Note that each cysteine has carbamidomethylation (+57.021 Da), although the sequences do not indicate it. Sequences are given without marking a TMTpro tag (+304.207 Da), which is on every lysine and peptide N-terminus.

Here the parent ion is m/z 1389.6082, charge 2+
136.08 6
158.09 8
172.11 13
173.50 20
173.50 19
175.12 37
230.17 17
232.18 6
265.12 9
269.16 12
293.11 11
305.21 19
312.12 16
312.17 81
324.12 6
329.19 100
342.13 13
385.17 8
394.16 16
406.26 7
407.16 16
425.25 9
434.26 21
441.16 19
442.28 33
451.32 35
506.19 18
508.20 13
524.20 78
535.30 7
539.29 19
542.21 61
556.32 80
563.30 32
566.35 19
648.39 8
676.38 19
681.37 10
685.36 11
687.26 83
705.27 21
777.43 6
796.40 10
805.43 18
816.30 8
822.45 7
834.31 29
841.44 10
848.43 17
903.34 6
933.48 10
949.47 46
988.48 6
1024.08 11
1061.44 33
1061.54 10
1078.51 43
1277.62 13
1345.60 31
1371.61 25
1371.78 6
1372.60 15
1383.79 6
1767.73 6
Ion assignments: y1+ at 451.32 | y2+ at 566.35 | y3+ at 681.37 | y4+ at 796.40 | b1+ at 434.26 | b2+ at 563.30 | b3+ at 676.38 | b4+ at 805.43 | b5+ at 933.48 | b6+ at 1061.54 | b8+ at 1277.62 | a1+ at 406.26 | a2+ at 535.30 | a3+ at 648.39 | a4+ at 777.43 | tag ion at 305.21
Suggested sequence: EELEQQTDGDCDEEDDDK (prob. 0.99)
Molecular formula: C98[13C]14H174N24[15N]4O51S; Precursor error: +2.3 ppm; Intensity explained: 17%; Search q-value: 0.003; Precursor neutral mass: 2777.202 Da

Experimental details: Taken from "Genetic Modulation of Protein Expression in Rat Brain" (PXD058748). Material from Rattus norvegicus was analysed. The digestion used trypsin. How were the spectra acquired? On Orbitrap Fusion, using HCD.